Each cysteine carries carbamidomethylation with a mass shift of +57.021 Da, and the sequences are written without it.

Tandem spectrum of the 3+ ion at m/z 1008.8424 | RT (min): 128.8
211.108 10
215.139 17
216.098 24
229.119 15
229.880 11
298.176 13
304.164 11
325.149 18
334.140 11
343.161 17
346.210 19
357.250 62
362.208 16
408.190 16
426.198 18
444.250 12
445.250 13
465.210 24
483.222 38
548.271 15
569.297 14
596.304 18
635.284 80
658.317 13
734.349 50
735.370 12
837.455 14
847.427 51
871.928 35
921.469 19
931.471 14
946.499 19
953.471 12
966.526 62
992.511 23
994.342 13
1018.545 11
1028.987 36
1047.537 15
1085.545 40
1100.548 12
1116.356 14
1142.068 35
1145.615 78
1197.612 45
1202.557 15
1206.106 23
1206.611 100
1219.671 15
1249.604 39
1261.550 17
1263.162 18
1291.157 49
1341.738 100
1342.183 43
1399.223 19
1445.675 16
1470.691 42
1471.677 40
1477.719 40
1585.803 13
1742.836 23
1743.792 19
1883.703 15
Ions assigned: b2-H2O (211.108), NT internal (216.098), b2 (229.119), b3-H2O (325.149), b3 (343.161), y3 (346.210), b4-H2O (426.198), b5-H2O (483.222), b6-H2O (596.304), y5 (635.284), y6 (734.349), b8-H2O (837.455), y7 (847.427), y15²⁺ (871.928), y16²⁺ (921.469), y8 (946.499), y18²⁺ (1028.987), y9 (1047.537), y19²⁺ (1085.545), y20²⁺ (1142.068), y21-NH3²⁺ (1197.612), y21²⁺ (1206.106), y11 (1249.604), y23²⁺ (1291.157), y13 (1477.719), y15 (1742.836)
Top candidate: EVNTGIQLLNTVHQDLSDTVLVCEAQK
Confidence: probable
PTMs: only the fixed ones
Formula: C128H214N36O46S
Calculated monoisotopic mass: 3023.5234 Da
Explained intensity: 45%
Bond coverage: 17 of 26

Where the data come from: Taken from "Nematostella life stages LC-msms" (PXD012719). The sample originates from Nematostella vectensis. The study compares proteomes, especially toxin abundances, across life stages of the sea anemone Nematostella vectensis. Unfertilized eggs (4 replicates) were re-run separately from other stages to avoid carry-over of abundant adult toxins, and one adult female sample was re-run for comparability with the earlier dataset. Proteolysis: trypsin. Fragmentation was carried out by HCD, with Q Exactive as the instrument.